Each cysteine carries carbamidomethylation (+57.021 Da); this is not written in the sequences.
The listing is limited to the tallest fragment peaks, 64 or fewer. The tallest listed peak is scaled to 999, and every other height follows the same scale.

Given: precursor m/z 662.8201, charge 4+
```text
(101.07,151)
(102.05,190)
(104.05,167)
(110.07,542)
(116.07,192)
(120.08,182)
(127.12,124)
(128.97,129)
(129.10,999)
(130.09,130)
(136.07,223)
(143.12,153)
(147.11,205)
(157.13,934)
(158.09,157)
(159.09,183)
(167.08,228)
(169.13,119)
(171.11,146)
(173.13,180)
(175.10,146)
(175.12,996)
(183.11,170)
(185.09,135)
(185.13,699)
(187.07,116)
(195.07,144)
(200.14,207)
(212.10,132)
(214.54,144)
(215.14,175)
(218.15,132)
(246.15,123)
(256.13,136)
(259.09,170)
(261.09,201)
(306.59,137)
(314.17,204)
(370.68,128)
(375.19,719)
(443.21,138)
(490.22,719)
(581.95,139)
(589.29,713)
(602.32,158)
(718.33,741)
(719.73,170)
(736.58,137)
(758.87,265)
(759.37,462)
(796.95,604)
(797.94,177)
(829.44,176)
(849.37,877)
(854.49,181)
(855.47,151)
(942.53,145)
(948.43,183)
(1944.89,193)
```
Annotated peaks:
102.05  imm. E
104.05  imm. M
110.07  imm. H
136.07  imm. Y
143.12  int IG-CO
157.13  a2
158.09  y1-NH3
167.08  int PS-H2O
171.11  int IG
175.12  y1
185.09  int PS
185.13  b2
187.07  int DA
212.10  int NP
259.09  int EE
261.09  int ME
314.17  b3
375.19  y3
443.21  b4
490.22  y4
589.29  y5
718.33  y6
758.87  b13(2+)
759.37  b13(2+)+i
849.37  y7
948.43  y8
Possible identities:
#1 AIEEIGKYHPTYNPSVMEVDAER (99%)
Elemental formula: C116H178N30O39S
Mass error: -2.8 ppm
Matched intensity: 61%
Bond coverage: 11 of 22
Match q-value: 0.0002
Protein: Small ribosomal subunit protein bS16 (rpsP, O69879)
Location: 33-55
Organism: Streptomyces coelicolor
Residues the ladder does not order: A1-I2, I5-N13, P14-S15, A21-E22

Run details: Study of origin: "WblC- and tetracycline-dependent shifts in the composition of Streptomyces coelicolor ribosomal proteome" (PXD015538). The sample comes from Streptomyces coelicolor A3(2). The study tests whether the antibiotic-responsive transcription factor WblC (WhiB7) changes the protein composition of ribosomes during tetracycline stress in Streptomyces coelicolor. 70S ribosome fractions from untreated wild type, tetracycline-treated wild type and tetracycline-treated ΔwblC cells were compared by label-free quantitative proteomics. The proteins underwent trypsin digestion. These are HCD spectra acquired on Q Exactive.